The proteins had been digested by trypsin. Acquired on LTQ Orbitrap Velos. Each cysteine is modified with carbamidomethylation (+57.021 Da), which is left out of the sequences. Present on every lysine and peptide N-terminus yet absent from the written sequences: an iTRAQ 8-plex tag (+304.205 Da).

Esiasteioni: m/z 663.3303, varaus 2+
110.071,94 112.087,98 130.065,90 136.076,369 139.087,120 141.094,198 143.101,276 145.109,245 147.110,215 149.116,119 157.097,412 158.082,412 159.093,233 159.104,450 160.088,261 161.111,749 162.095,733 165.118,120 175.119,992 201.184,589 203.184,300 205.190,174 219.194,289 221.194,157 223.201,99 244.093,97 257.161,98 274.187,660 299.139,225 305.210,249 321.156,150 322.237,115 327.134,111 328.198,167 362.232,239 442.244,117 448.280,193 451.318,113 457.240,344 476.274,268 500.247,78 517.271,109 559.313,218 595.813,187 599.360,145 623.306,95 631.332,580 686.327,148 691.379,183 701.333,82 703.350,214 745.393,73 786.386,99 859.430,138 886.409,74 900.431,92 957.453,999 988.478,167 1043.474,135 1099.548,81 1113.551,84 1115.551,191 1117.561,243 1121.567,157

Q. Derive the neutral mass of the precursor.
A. 1324.646 Da [(m/z − 1.00728) × 2].

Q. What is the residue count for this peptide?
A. Length: 8 residues.

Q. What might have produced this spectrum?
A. GNM(+15.99)WNEVR
Conf.: 99%

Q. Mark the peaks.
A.
112.09 imm R-NH3
159.09 imm W
175.12 y1
257.16 y2-NH3
274.19 y2
305.21 tag ion
362.23 b1
448.28 a2
476.27 b2
500.25 y4-NH3
517.27 y4
559.31 b3-CH4SO
623.31 b3
631.33 parent-CH4SO++
686.33 y5-NH3
703.35 y5
745.39 b4-CH4SO
786.39 y6-CH4SO
859.43 b5-CH4SO
900.43 y7-CH4SO
988.48 b6-CH4SO

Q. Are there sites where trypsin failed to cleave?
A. Zero.